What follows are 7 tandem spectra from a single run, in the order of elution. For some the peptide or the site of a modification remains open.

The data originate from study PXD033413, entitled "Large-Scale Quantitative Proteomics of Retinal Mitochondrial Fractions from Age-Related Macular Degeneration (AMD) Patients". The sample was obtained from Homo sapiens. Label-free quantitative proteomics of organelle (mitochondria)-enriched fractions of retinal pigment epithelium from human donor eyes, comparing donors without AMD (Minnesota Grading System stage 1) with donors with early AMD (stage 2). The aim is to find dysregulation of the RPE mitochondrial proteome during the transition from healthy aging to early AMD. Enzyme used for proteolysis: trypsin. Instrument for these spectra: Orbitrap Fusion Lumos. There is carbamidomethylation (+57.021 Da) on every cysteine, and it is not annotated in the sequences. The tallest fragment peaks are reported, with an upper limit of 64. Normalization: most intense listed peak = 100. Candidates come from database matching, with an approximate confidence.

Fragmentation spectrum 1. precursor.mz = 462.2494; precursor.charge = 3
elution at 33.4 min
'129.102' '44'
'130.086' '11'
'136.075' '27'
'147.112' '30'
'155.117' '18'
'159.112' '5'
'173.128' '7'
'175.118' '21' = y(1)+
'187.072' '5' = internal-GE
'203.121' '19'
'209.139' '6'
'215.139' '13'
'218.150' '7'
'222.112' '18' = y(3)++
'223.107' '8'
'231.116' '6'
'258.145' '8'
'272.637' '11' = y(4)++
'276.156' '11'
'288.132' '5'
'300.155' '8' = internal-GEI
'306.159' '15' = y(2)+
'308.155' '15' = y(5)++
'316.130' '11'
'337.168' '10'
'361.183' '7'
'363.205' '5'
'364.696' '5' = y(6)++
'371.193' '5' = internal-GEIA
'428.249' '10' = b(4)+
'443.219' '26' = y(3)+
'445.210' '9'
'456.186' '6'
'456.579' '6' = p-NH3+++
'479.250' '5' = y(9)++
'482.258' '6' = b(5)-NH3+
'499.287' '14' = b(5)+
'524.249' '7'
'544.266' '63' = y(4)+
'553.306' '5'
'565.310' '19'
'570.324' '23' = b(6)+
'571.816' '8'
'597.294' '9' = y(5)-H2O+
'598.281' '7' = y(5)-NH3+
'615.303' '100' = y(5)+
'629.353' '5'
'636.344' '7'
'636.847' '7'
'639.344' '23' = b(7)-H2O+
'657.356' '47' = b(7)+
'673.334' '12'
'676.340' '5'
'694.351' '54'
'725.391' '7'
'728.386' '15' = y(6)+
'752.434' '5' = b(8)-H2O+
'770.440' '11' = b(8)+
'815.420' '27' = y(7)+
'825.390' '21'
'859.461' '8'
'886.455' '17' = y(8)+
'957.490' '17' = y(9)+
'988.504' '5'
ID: KGEIAASIATHMR [0.99]
Theoretical neutral mass: 1383.7293 Da
Precursor error: -2.1 ppm
Matched intensity: 55%
Neutral mass: 1383.726 Da
Residues the ladder does not order: K1-I4

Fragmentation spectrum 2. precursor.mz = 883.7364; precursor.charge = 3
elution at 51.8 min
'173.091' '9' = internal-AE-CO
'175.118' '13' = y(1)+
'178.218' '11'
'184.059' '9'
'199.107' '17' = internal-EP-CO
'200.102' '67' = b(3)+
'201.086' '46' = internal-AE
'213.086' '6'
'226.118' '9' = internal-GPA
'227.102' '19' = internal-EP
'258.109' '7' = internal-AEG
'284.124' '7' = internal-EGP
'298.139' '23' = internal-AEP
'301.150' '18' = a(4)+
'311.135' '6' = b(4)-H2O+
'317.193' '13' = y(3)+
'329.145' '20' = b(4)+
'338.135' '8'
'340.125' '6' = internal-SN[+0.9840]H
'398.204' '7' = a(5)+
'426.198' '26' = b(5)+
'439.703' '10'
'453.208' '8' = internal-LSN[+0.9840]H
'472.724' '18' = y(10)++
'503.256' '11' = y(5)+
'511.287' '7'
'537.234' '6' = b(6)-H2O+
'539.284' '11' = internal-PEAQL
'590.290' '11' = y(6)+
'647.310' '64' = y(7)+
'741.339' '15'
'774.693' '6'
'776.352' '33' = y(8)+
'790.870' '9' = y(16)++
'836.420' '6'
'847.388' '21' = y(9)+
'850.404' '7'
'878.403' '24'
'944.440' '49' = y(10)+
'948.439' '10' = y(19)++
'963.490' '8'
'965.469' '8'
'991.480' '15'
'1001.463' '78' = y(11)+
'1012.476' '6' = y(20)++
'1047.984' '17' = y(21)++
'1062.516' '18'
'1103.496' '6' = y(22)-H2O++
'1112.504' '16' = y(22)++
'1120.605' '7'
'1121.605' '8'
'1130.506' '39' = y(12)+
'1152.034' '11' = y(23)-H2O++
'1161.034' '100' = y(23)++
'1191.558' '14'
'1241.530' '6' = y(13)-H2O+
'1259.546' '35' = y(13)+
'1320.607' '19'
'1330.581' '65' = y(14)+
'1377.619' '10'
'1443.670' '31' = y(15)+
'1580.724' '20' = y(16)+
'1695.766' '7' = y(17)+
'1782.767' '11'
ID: GAAEPEAQLSN[+0.9840]HLAEEGPAEGSGEAAR [0.95]
Theoretical neutral mass: 2648.1950 Da
Precursor error: -2.9 ppm
Matched intensity: 82%
Neutral mass: 2648.187 Da
Residues the ladder does not order: G1-A3, L9-S10, G23-E24

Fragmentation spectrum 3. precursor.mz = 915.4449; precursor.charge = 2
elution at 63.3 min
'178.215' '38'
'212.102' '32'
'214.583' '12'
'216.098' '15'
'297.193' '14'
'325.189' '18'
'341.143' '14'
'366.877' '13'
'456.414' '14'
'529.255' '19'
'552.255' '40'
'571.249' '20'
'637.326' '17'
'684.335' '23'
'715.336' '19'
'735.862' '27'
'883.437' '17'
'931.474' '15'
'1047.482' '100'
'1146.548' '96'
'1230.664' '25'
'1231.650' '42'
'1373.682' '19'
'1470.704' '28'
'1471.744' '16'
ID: unidentified
Neutral mass: 1828.875 Da

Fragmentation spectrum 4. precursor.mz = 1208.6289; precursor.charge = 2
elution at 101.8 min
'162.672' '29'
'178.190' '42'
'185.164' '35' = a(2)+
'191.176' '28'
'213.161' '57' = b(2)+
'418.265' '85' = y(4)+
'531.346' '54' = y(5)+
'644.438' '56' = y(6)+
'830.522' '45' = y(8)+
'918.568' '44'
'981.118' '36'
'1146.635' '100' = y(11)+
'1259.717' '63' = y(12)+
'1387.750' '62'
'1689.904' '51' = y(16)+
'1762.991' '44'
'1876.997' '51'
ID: LVAQEGESSQQLNDSSVIISALK [0.90]
Theoretical neutral mass: 2415.2493 Da
Precursor error: -2.5 ppm
Matched intensity: 62%
Neutral mass: 2415.243 Da
Residues the ladder does not order: L1-V2, A3-E7, S8-Q11, N13-S15, S16-V17, S20-K23

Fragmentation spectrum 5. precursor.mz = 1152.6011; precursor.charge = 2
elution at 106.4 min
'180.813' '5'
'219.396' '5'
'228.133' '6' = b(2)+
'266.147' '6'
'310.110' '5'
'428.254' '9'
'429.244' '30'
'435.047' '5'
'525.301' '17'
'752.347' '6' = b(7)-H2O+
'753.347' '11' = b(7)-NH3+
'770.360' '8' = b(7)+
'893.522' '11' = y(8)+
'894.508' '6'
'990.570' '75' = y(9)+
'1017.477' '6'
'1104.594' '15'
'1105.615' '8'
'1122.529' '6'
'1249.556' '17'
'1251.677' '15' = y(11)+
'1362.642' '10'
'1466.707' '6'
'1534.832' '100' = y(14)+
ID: LNEQEGVPSVFNPPPSRPLQV [0.90]
Theoretical neutral mass: 2303.1910 Da
Precursor error: -1.5 ppm
Matched intensity: 60%
Neutral mass: 2303.188 Da
Residues the ladder does not order: L1-N2, E3-V7, P8-V10, F11-N12, P14-V21

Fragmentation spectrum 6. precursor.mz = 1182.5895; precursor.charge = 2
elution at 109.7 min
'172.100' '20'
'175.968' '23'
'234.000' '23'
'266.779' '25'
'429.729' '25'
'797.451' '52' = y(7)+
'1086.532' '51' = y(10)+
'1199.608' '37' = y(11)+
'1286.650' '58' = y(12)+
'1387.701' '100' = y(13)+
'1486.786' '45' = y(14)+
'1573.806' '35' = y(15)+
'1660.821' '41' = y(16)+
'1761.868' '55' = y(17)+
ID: SSEVSLTSSVTSLDSSPVDLTPR [0.90]
Theoretical neutral mass: 2363.1704 Da
Precursor error: -2.5 ppm
Matched intensity: 80%
Neutral mass: 2363.164 Da
Residues the ladder does not order: S1-L6, D14-S16, P17-R23

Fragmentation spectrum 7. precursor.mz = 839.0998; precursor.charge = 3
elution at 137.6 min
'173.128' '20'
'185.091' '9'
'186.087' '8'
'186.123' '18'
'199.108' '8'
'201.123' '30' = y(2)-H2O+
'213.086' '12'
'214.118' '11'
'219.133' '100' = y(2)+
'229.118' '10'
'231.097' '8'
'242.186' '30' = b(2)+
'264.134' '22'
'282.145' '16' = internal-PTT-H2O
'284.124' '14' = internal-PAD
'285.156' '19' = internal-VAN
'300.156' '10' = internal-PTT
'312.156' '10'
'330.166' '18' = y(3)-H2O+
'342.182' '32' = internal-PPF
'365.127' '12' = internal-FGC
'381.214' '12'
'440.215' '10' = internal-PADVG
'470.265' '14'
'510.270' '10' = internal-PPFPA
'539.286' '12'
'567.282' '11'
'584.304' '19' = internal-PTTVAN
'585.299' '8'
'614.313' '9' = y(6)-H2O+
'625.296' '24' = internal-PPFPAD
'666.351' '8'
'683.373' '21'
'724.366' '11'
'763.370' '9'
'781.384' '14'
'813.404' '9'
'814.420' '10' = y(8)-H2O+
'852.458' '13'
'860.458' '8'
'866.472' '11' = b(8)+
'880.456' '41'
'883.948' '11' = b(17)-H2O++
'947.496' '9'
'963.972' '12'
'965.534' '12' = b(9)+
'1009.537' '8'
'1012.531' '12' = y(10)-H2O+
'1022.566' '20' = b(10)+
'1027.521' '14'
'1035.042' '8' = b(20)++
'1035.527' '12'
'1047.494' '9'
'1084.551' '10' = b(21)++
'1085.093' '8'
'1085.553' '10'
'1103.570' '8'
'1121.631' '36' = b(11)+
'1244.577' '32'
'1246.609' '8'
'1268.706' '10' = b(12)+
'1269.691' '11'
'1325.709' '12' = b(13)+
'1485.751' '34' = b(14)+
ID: LKPPFPADVGVFGCPTTVANVETV [0.90]
Theoretical neutral mass: 2514.2828 Da
Precursor error: -2.1 ppm
Matched intensity: 53%
Neutral mass: 2514.278 Da
Residues the ladder does not order: L1-K2, P3-D8, P15-N20, T23-V24